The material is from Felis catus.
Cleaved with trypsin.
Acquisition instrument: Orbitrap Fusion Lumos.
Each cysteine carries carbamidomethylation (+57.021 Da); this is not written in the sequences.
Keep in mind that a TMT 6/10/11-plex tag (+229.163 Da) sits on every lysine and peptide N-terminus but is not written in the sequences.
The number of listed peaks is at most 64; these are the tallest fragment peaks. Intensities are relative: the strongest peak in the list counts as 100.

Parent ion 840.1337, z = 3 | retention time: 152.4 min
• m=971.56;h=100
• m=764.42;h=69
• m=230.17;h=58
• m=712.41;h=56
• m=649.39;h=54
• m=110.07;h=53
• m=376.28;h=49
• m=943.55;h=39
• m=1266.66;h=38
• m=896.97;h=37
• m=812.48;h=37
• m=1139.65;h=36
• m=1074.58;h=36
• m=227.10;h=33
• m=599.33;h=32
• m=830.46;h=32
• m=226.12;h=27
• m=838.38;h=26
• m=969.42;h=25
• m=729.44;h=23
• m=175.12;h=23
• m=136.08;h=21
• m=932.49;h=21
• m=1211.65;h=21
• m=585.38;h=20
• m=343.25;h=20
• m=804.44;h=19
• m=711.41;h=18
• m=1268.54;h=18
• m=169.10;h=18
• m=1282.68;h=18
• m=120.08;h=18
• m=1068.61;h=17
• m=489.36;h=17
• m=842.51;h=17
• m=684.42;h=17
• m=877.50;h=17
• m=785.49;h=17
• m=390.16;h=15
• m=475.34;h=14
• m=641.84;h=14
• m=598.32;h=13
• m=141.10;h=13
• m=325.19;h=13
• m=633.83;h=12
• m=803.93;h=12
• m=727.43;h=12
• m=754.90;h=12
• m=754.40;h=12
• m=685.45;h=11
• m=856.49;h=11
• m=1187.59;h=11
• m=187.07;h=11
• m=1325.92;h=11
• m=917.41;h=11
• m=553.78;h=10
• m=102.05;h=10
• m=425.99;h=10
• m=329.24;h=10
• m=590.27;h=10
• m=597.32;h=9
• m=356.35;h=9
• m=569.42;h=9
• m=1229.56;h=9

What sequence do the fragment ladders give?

Precursor m/z 840.1337 at 3+ works out to 2517.379 Da neutral mass.

y ions, from the C-terminus, starting at water plus a proton (19.018):
y1 376.28: +357.26 = K(+229.16)
y2 489.36: +113.08 = L/I
y3 649.39: +160.03 = C(+57.02)
y4 764.42: +115.03 = a mass that would fit D
y5 877.50: +113.08 = L/I
y 1266.66: +389.16 = residues not identified by this step
What is left from the last y ion to MH+: 1251.73 = residues not identified by this step

The b ions, taken from the N-terminus, build up from a proton (1.007):
b1 343.25: +342.24 = L/I with the terminal +229.16
b3 569.42: +226.17 = a mass that would fit L/I + L/I
b5 785.49: +216.07 = tentatively D + T, or E + S, order unknown
b6 842.51: +57.02 = G
b7 971.56: +129.05 = E
b8 1068.61: +97.05 = P
b9 1139.65: +71.04 = A

From b 1139.65, y 1266.66 and the neutral mass: 113.08 = L/I

These steps get as far as L[226.17][216.07]GEPAL[389.16]L[115.03]CLK, leaving the gaps open. Mass does not tell L from I, so L stands for either.

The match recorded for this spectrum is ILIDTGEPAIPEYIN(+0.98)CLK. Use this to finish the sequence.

Gap 226.17 -> LI (226.168)
Gap 216.07 -> DT (216.075)
Gap 389.16 -> PEY (389.159)
Gap 115.03 -> N(+0.98) (115.027)
Peptide mass: 2517.381 Da (calculated).

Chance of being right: 99%
Interpreted peaks: immonium E 102.05, immonium Y 136.08, intact tag 230.17, b1 343.25, y1 376.28, internal-PEY 390.16, y2 489.36, b3 569.42, y8 2+ 633.83, y3 649.39, y4 764.42, b5 785.49, b6 842.51, y5 877.50, b7 971.56, b8 1068.61, b9 1139.65, y8 1266.66